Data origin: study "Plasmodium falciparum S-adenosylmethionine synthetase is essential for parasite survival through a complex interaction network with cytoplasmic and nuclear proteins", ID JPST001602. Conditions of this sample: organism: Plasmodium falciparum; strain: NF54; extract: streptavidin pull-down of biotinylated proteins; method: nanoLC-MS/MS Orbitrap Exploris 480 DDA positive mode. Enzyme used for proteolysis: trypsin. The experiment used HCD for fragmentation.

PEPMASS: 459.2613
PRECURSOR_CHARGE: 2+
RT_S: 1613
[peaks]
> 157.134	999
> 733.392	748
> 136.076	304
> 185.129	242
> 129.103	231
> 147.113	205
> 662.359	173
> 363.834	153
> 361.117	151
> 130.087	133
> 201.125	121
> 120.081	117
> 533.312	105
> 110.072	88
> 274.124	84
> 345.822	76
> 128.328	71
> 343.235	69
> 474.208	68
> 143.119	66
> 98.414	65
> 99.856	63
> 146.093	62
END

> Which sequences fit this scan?
* ALAEC(cam)LLK 99%

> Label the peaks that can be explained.
y1-H2O+ at 129.103; y1-NH3+ at 130.087; y1+ at 147.113; a2+ at 157.134; b2+ at 185.129; internal C(cam)L at 274.124; internal AEC(cam) at 361.117; y4+ at 533.312; y5+ at 662.359; y6+ at 733.392

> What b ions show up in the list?
b2.